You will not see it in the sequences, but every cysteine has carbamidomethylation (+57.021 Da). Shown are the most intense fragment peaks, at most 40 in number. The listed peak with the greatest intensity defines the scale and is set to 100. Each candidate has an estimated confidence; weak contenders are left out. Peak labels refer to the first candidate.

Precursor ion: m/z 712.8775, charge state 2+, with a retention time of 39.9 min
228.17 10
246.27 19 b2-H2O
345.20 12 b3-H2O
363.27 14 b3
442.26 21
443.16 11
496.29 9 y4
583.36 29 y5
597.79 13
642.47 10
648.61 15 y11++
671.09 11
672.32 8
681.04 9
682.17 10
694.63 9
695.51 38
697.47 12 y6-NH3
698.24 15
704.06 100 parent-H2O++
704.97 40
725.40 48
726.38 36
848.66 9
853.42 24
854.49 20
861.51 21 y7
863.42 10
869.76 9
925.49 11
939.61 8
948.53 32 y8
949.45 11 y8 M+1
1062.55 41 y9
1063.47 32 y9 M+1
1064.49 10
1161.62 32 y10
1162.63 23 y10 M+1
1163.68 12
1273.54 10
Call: EK(+6.02)VNSFMSTLEK(+6.02)
Confidence in the match: 0.99
Alternative assignments: none
Modifications: a heavy SILAC label on K2 and a heavy SILAC label on K12 | Chemical formula: C49[13C]12H101N15O21S | Cleavages seen: 7 of 11 | Neutral mass: 1423.740 Da | Order taken from the database: F6-M7, T9-K12

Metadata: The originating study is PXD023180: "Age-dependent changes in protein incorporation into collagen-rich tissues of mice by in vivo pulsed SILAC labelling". The specimen is from Mus musculus. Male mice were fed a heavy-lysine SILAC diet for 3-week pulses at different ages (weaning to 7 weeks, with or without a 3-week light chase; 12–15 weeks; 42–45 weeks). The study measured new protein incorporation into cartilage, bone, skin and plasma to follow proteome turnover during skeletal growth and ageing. Conditions of this sample: treatment: pulsed SILAC heavy lysine diet. Digest: trypsin. Note that fragmentation was by CID. Fragments were measured at unit resolution, so match them within 0.5 m/z.